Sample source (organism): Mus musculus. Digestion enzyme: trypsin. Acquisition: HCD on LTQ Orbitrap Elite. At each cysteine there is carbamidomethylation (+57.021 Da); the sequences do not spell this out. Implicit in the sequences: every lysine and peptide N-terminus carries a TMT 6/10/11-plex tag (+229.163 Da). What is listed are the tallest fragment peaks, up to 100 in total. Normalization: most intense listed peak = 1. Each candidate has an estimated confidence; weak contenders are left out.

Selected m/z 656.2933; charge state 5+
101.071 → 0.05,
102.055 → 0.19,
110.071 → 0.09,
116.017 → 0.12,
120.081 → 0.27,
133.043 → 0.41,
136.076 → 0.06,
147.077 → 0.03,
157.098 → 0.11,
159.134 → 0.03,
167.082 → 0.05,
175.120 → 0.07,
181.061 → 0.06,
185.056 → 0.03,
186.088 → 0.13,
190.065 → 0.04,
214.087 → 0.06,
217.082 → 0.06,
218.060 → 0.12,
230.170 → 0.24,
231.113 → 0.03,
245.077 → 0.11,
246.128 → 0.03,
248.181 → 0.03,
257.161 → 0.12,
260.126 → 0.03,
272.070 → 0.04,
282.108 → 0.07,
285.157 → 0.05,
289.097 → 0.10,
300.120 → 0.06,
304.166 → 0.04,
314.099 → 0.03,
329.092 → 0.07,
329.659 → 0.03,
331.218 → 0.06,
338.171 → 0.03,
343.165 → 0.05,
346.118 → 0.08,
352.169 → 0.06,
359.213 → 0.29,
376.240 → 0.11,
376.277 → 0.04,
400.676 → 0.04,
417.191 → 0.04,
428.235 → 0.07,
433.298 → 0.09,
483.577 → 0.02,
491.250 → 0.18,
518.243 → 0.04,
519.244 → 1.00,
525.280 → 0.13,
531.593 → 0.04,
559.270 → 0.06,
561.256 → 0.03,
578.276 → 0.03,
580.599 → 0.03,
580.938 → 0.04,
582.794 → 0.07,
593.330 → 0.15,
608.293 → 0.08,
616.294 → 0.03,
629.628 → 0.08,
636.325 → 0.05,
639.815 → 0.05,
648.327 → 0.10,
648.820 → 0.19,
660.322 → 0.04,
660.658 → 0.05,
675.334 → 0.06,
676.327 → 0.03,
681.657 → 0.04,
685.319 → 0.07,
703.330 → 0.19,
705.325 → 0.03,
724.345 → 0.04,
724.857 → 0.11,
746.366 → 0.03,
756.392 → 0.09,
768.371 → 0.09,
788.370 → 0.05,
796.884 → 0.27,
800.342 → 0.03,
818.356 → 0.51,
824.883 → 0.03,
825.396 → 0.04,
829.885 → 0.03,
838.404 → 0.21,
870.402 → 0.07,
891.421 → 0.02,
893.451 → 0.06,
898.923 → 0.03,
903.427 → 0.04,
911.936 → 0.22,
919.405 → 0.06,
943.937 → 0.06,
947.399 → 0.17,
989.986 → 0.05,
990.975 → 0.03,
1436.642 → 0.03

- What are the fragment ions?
  y1 376.277
y2 433.298
y3 593.330
y4 756.392
y5 893.451
y6++ 525.280
y7++ 582.794
y9++ 724.857
y9+++ 483.577
y10++ 768.371
y11++ 796.884
y11+++ 531.593
y12++ 870.402
y12+++ 580.599
y13++ 943.937
y13+++ 629.628
y15+++ 681.657
y17+++ 724.345
b1 359.213
b2 519.244
b3 616.294
b4 703.330
b5 818.356
b6 947.399
y11-NH3++ 788.370
y12-CH4SO++ 838.404
y13-CH4SO++ 911.936
b4-H2O 685.319
b5-H2O 800.342
a1 331.218
a2 491.250
a4 675.334
a6 919.405
GV internal 157.098
GAG internal 186.088
CG-CO internal 190.065
DE-CO internal 217.082
CG internal 218.060
DE internal 245.077
PSD-H2O internal 282.108
GAGV internal 285.157
CGA internal 289.097
PSD internal 300.120
GVF internal 304.166
CGAG internal 346.118
imm. E 102.055
imm. H 110.071
imm. F 120.081
imm. C(cam) 133.043
imm. Y 136.076
intact tag 230.170
y12+++ iso1 580.938

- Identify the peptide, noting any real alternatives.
  ECPSDECGAGVFM(ox)GSHFDRHYCGK
Confidence: 0.99

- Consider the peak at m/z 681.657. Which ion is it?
  The peak at m/z 681.657 is assigned to y15+++, which represents the last 15 residues (GVFMGSHFDRHYCGK), charge 3+.